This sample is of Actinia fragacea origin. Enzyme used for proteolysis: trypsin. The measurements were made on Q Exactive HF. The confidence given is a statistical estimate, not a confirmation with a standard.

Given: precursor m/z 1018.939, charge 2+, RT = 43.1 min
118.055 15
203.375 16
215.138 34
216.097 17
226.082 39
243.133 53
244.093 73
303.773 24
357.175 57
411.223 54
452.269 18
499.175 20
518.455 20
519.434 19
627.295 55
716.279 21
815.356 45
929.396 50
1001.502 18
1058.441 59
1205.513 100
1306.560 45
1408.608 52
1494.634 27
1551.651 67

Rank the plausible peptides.
IENEGSTTFENGMTDTYK (confident)

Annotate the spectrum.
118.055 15 ?
203.375 16 ?
215.138 34 a2
216.097 17 internal EN-CO
226.082 39 internal EN-H2O
243.133 53 b2
244.093 73 internal EN
303.773 24 ?
357.175 57 b3
411.223 54 y3
452.269 18 ?
499.175 20 ?
518.455 20 ?
519.434 19 ?
627.295 55 y5
716.279 21 ?
815.356 45 y7
929.396 50 y8
1001.502 18 ?
1058.441 59 y9
1205.513 100 y10
1306.560 45 y11
1408.608 52 ?
1494.634 27 y13
1551.651 67 y14

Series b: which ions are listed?
b2 and b3.